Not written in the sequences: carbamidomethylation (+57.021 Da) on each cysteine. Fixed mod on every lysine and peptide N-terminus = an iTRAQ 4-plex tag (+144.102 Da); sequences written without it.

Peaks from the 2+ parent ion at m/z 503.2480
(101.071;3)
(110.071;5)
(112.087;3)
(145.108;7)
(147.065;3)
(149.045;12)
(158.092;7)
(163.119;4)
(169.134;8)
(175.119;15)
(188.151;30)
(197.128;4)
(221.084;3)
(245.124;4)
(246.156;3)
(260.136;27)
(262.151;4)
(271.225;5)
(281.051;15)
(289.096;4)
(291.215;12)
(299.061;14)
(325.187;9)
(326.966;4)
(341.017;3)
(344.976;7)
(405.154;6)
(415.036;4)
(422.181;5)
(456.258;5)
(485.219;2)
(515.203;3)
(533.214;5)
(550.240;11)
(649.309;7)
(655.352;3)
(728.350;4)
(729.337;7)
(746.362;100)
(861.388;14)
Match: DPVQCSR
Confidence: 99%
Not ruled out: nothing close
Modified residues: only the fixed ones
Chemical formula: C37[13C]3H68N13[15N]O14S
Error: -1.7 ppm
Taxon: Mus musculus
Stretches of unproven order: none
Fragment assignments: 101.071 -> immonium Q, 112.087 -> immonium R-NH3, 145.108 -> cleaved tag, 158.092 -> y1-NH3+, 169.134 -> int PV-CO, 175.119 -> y1+, 197.128 -> int PV, 245.124 -> y2-NH3+, 260.136 -> b1+, 262.151 -> y2+, 289.096 -> int QC, 325.187 -> int PVQ, 405.154 -> y3-NH3+, 422.181 -> y3+, 456.258 -> b3+, 485.219 -> int PVQC, 533.214 -> y4-NH3+, 550.240 -> y4+, 649.309 -> y5+, 728.350 -> y6-H2O+, 729.337 -> y6-NH3+, 746.362 -> y6+

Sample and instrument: Origin (species): Mus musculus. Cmtm4 knockout mice made by CRISPR-Cas9 show male infertility. Sperm proteins from pooled knockout and wild-type mice were compared by iTRAQ-labelled quantitative proteomics. Sample conditions: material: sperm; itraq mix: Cmtm4 knockout and wild type. Digestion was done with trypsin. The experiment used Q Exactive as its mass spectrometer.